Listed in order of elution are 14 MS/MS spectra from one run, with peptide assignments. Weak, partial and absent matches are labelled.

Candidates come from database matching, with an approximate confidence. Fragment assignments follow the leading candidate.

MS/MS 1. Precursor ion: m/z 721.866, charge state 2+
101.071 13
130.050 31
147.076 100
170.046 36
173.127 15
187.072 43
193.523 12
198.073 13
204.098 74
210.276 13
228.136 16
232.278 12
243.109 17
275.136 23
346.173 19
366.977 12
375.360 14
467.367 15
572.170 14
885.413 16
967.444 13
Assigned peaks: y1 +Q 147.076, y2 +G 204.098, y3 +A 275.136, y4 +A 346.173, b2 +IN 228.136, b9 885.413, y1-NH3 130.050, y2-NH3 187.072, b10-NH3 967.444, internal-NQ 243.109, imm. Q 101.071
Peptide candidates:
1) INQANESAGVLAAGQ: high, 90%
Modified residues: none
Molecular formula: C59H99N19O23
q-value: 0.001

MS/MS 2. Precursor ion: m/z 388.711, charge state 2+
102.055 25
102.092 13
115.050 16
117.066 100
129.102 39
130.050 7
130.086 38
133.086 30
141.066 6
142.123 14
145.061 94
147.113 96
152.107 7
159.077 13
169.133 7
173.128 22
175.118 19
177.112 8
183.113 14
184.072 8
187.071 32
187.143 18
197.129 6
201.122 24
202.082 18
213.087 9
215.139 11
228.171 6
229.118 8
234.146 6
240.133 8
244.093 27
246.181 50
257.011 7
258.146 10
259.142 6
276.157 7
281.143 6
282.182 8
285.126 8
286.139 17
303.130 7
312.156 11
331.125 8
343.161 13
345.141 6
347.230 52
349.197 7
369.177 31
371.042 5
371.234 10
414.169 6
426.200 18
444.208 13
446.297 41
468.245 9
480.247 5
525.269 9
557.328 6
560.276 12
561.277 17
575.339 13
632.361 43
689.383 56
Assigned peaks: y1 +K 147.113, y2 +V 246.181, y3 +T 347.230, y4 +V 446.297, y5 +E 575.339, y6 +G 632.361, y7 +G 689.383, b2 +SG 145.061, b3 +G 202.082, b4 +E 331.125, y1-H2O 129.102, y1-NH3 130.086, y2-H2O 228.171, y4-NH3²⁺ 215.139, y5-H2O 557.328, b3-H2O 184.072, a2 117.066, a4 303.130, internal-GG 115.050, internal-GE-CO 159.077, internal-VT-CO 173.128, internal-VT-H2O 183.113, internal-GE 187.071, internal-VT 201.122, internal-EV 229.118, internal-GGE 244.093, internal-GEV 286.139, internal-GGEV 343.161, imm. E 102.055
Peptide candidates:
1) SGGEVTVK: very high, 99%
Modified residues: none
Molecular formula: C32H57N9O13
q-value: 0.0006

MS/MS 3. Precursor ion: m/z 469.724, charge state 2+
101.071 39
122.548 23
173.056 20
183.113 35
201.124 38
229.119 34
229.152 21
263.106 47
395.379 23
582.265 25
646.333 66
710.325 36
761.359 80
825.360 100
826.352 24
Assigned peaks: y2 +PM(+15.99) 263.106, y4 +YR 582.265, y5 +Q 710.325, y6 +D 825.360, b2 +ID 229.119, y5-CH4SO 646.333, y6-CH4SO 761.359, a2 201.124, imm. Q 101.071
Peptide candidates:
1) IDQYRPM(+15.99): very high, 99%
Modified residues: oxidation on M7
Molecular formula: C40H63N11O13S
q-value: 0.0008

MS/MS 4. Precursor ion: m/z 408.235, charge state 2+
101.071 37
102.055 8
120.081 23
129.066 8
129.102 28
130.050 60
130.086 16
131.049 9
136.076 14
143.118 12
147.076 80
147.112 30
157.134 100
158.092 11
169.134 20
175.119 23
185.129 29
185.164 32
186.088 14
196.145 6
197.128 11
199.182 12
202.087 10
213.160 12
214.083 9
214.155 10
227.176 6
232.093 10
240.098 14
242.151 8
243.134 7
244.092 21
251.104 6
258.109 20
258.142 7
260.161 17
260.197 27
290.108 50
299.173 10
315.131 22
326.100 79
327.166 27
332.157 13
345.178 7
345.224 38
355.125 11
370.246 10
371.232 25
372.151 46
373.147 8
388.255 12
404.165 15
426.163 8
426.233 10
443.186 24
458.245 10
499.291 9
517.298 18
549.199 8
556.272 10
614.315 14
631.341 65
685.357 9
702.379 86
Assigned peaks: y1 +K 147.112, y2 +I 260.197, y3 +Q 388.255, y4 +E 517.298, y5 +N 631.341, y6 +A 702.379, b2 +LA 185.129, b3 +N 299.173, b5 +EQ 556.272, y1-H2O 129.102, y1-NH3 130.086, y3-H2O 370.246, y3-NH3 371.232, y4-H2O 499.291, y5-NH3 614.315, y6-NH3 685.357, a2 157.134, internal-ANE 315.131, internal-NEQ 372.151, internal-ANEQ 443.186, imm. Q 101.071, imm. E 102.055
Peptide candidates:
1) LANEQIK: very high, 99%
Modified residues: none
Molecular formula: C35H62N10O12
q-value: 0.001

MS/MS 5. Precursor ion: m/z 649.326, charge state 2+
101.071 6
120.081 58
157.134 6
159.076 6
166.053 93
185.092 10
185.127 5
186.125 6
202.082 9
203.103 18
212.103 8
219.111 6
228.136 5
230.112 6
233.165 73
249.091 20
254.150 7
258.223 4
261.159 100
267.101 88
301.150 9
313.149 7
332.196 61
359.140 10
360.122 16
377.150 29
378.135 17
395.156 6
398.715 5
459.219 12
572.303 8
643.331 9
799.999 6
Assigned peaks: y1 +M(+15.99) 166.053, y2 +T 267.101, y3 +Q 395.156, b2 +LF 261.159, b3 +A 332.196, y2-CH4SO 203.103, y2-H2O 249.091, y3-H2O 377.150, y3-NH3 378.135, a2 233.165, internal-AL-CO 157.134, internal-GT 159.076, internal-AL 185.127, internal-SN 202.082, internal-QT-H2O 212.103, internal-FA 219.111, internal-VQ 228.136, internal-QT 230.112, internal-SNV 301.150, imm. Q 101.071, imm. F 120.081
Peptide candidates:
1) LFALGTSNVQTM(+15.99): high, 85%
Modified residues: oxidation on M12
Molecular formula: C56H92N14O19S
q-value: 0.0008

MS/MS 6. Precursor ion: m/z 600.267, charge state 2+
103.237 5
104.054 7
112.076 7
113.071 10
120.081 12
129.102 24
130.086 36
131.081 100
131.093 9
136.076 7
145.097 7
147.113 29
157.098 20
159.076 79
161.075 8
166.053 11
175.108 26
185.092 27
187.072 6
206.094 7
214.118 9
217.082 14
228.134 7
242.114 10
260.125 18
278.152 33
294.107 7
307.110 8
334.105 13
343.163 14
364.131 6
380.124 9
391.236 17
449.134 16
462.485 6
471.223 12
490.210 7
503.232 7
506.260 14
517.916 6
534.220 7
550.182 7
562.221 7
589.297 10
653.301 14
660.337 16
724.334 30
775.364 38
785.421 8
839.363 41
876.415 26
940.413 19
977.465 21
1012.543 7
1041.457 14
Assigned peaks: y1 +K 147.113, y2 +M 278.152, y3 +I 391.236, y4 +D 506.260, y5 +M(+15.99) 653.301, y6 +A 724.334, y7 +D 839.363, y8 +T 940.413, y9 +T 1041.457, b2 +SA 159.076, b3 +T 260.125, y1-H2O 129.102, y1-NH3 130.086, y5-CH4SO 589.297, y6-CH4SO 660.337, y7-CH4SO 775.364, y8-CH4SO 876.415, y9-CH4SO 977.465, b3-H2O 242.114, b4-H2O 343.163, a2 131.081, internal-DA 187.072, internal-TD 217.082, internal-DAM(+15.99) 334.105, internal-DAM(+15.99)D 449.134, imm. M 104.054
Peptide candidates:
1) SATTDAM(+15.99)DIMK: very high, 99%
Modified residues: oxidation on M7
Molecular formula: C47H82N12O20S2
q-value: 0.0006

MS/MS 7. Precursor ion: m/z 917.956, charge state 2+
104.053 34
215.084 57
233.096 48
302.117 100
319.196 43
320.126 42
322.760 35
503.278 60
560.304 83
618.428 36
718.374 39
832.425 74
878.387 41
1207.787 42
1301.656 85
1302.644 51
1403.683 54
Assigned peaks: y3 +TAK 319.196, y5 +PS 503.278, y6 +G 560.304, y8 +SA 718.374, y10 +GG 832.425, y16 1301.656, b2 +MT 233.096, b3 +S 320.126, b2-H2O 215.084, b3-H2O 302.117, imm. M 104.053
Peptide candidates:
1) MTSLTGGGGLQGGSAGPSTAK: high, 90%
Modified residues: none
Molecular formula: C74H127N23O29S
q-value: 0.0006

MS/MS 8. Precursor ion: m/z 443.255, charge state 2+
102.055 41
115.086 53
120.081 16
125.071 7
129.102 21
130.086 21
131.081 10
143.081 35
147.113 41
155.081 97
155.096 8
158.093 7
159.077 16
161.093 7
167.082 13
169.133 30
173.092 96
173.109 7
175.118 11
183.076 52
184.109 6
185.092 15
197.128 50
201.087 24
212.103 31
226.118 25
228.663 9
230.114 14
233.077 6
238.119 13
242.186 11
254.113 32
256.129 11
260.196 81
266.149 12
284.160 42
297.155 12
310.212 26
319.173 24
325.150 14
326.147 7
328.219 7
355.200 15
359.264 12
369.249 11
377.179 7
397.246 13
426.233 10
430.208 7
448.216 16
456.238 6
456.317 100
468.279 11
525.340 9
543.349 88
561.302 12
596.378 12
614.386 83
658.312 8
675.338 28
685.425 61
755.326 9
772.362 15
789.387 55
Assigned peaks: y1 +K 147.113, y2 +L 260.196, y3 +V 359.264, y4 +P 456.317, y4²⁺ 228.663, y5 +S 543.349, y6 +A 614.386, y7 +A 685.425, b2 +EA 201.087, y1-H2O 129.102, y1-NH3 130.086, y2-H2O 242.186, y5-H2O 525.340, y6-H2O 596.378, b2-H2O 183.076, b3-H2O 254.113, b4-H2O 325.150, a1 102.055, a2 173.092, internal-AA-CO 115.086, internal-AS-CO 131.081, internal-AA 143.081, internal-AS 159.077, internal-SP-H2O 167.082, internal-PV-CO 169.133, internal-SP 185.092, internal-PV 197.128, internal-AAS-H2O 212.103, internal-AAS 230.114, internal-ASP-H2O 238.119, internal-ASP 256.129, internal-SPV-H2O 266.149, internal-SPV 284.160, internal-PVL 310.212, internal-ASPV 355.200, internal-SPVL 397.246
Peptide candidates:
1) EAAASPVLK: very high, 99%
Modified residues: none
Molecular formula: C39H68N10O13
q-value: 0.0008

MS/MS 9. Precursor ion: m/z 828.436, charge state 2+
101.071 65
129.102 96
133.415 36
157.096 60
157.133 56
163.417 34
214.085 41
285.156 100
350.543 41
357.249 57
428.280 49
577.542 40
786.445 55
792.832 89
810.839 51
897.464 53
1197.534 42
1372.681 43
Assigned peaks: y3 +PIK 357.249, y4 +A 428.280, y8 786.445, b2 +GV 157.096, b3 +Q 285.156, y9-NH3 897.464, a2 129.102, imm. Q 101.071
Peptide candidates:
1) GVQAGDTIQSGVDAPIK: high, 90%
Modified residues: none
Molecular formula: C70H118N20O26
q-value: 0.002

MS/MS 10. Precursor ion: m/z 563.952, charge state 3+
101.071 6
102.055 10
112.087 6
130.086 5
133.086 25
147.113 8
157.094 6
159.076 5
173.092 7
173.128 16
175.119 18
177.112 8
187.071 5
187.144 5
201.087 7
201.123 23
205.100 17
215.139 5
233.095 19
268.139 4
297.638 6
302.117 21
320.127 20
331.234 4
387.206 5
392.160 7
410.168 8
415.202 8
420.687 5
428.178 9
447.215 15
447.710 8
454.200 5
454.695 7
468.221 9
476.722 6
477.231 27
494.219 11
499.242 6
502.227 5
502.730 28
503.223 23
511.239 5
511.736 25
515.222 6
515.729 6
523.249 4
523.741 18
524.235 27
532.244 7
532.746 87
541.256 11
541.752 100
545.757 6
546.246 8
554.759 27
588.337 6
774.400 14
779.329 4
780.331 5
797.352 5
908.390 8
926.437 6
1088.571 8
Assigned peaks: y1 +K 147.113, y3 +AI 331.234, y5 +EQ 588.337, y7 +GE 774.400, y1-NH3 130.086, b4-H2O 428.178, b5-H2O 541.256, a1 102.055, imm. Q 101.071
Peptide candidates:
1) ENTTIIDGAGEEQAIK with an M+1 precursor: moderate, 80%

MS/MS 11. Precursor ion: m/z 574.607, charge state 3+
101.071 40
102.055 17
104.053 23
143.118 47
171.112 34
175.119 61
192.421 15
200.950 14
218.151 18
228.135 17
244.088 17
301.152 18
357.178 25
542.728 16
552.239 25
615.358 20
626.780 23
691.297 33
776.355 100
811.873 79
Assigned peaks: y1 +R 175.119, y11²⁺ 626.780, y12²⁺ +E 691.297, y14²⁺ +GL 776.355, y15²⁺ +A 811.873, b2 +VA 171.112, b3 +G 228.135, a2 143.118, internal-GLEG 357.178, imm. Q 101.071, imm. E 102.055
Peptide candidates:
1) VAGLEGDNEEQNVGIR plus a sodium ion in place of a proton (+21.982 Da), site not determined: low, 40%

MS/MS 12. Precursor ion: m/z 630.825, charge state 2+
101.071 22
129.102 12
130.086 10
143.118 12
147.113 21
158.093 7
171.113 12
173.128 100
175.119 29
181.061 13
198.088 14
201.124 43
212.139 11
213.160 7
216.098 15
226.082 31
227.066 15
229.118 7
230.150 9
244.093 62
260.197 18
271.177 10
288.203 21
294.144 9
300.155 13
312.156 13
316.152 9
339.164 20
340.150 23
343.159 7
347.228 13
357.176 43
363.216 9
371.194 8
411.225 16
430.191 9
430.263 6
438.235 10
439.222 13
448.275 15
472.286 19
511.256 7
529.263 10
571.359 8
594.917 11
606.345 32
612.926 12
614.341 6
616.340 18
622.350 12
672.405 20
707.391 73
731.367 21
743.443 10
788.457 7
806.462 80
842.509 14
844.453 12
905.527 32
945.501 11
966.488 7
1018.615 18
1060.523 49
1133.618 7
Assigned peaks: y1 +R 175.119, y5 616.340, y6 +D 731.367, y7 +I 844.453, y8 +T 945.501, y9 +D 1060.523, b2 +TV 201.124, b3 +D 316.152, y1-NH3 158.093, a2 173.128, internal-IDQ 357.176, imm. Q 101.071
Peptide candidates:
1) TVDTIDQAIER: high, 95%
Modified residues: none
Molecular formula: C52H89N15O21
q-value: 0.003

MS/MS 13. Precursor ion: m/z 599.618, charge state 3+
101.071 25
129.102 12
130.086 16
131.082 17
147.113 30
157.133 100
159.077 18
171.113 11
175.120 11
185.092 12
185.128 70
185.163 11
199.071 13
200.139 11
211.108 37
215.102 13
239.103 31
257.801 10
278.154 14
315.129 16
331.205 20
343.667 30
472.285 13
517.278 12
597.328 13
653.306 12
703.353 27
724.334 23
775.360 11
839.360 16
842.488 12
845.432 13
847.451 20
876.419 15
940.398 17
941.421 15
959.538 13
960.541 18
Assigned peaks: y1 +K 147.113, y2 +M 278.154, y5 +M(+15.99)DI 653.306, y6 +A 724.334, y7 +D 839.360, y8 +T 940.398, b2 +AL 185.128, y1-H2O 129.102, y1-NH3 130.086, y7-CH4SO 775.360, a2 157.133, internal-N(+0.98)AQ 315.129, imm. Q 101.071
Peptide candidates:
1) ALVN(+0.98)AQSATTDAM(+15.99)DIMK: moderate, 70%
2) ALVNAQ(+0.98)SATTDAM(+15.99)DIMK: very low, 15%

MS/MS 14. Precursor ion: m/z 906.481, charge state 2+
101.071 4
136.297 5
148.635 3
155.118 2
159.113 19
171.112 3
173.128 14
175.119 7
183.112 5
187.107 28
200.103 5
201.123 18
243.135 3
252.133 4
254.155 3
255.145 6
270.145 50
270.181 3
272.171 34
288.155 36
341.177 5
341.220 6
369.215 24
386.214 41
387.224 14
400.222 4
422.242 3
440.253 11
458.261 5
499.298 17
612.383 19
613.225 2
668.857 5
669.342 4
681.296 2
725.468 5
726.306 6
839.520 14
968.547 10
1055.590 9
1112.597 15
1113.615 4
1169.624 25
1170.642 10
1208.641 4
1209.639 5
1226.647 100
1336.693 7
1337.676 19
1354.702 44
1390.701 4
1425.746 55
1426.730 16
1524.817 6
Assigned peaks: y1 +R 175.119, y2 +P 272.171, y3 +N 386.214, y4 +I 499.298, y5 +L 612.383, y6 +L 725.468, y8 +EN 968.547, y9 +S 1055.590, y10 +G 1112.597, y11 +G 1169.624, y12 +G 1226.647, y13 +Q 1354.702, y14 +A 1425.746, y15 +V 1524.817, b2 +SV 187.107, b3 +T 288.155, b4 +V 387.224, b5 +A 458.261, y2-NH3 255.145, y12-H2O 1208.641, y13-H2O 1336.693, y13-NH3 1337.676, y13-H2O²⁺ 668.857, y13-NH3²⁺ 669.342, b3-H2O 270.145, b4-H2O 369.215, b5-H2O 440.253, a2 159.113, internal-VA 171.112, internal-VT-CO 173.128, internal-VT-H2O 183.112, internal-AQ 200.103, internal-VT 201.123, internal-NLL 341.220, imm. Q 101.071, y12-H2O iso1 1209.639
Peptide candidates:
1) SVTVAQGGGSENLLINPR: very high, 99%
Modified residues: none
Molecular formula: C76H130N24O27
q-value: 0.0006

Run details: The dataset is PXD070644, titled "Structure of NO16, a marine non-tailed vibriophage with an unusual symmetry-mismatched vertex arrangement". The study covers Vibrio anguillarum and Elsinorevirus NO16. Digestion of the proteins employed trypsin. The peptide ions were fragmented by HCD; the mass spectrometer was Orbitrap Exploris 240.